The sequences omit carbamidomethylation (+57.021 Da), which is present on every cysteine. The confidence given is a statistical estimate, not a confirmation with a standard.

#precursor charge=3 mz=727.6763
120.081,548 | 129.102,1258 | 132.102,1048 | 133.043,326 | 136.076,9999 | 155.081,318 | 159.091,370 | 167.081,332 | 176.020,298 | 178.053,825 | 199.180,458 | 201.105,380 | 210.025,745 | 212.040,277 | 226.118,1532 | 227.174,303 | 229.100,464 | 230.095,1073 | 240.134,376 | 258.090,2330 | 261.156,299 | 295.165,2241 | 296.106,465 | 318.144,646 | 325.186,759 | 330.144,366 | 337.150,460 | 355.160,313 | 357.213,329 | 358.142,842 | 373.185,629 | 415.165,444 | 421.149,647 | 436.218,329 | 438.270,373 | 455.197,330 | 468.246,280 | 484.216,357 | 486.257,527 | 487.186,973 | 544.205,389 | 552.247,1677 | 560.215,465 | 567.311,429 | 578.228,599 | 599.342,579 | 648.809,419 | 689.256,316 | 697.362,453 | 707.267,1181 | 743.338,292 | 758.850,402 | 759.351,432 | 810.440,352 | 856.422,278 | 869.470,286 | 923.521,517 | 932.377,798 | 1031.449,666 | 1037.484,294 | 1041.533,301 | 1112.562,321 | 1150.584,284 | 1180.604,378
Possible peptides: {"YGPMEEPQVIEKDLPCYL": "high"}
Error: -4.5 ppm
Intensity explained: 71%
Backbone bonds with an ion: 11 of 17
Protein: Phospholipid hydroperoxide glutathione peroxidase GPX4 (Gpx4, O70325)
Protein positions: 180-197
Observed mass: 2180.007 Da
Order not fixed by the main ion series: Y1-P3, M4-E5, P7-Q8, E11-D13
Explained peaks:
136.076: imm. Y
258.090: int. PC
295.165: y2+
552.247: y4+
226.118: int. PQ
707.267: b6+
230.095: int. PC-CO
132.102: y1+
487.186: int. PMEE
358.142: int. PME
932.377: b8+
325.186: int. PQV
1031.449: b9+
318.144: b3+
578.228: b5+
486.257: int. IEKD
560.215: b5-H2O+
229.100: int. PM
337.150: int. EPQ-H2O
415.165: int. GPME
759.351: b13++ iso1
567.311: int. PQVIE
758.850: b13++
201.105: int. PM-CO
438.270: int. PQVI
455.197: y3+
357.213: int. KDL
133.043: imm. C(cam)
155.081: int. GP
689.256: b6-H2O+
355.160: int. EPQ
1037.484: y8+
1150.584: y9+

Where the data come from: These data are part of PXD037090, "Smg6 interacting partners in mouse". The sample originates from Mus musculus. Experimental condition: material: testis lysate; treatment: immunoprecipitation with anti-SMG7. Digestion of the proteins employed trypsin. Run on LTQ Orbitrap Elite, fragmented with HCD.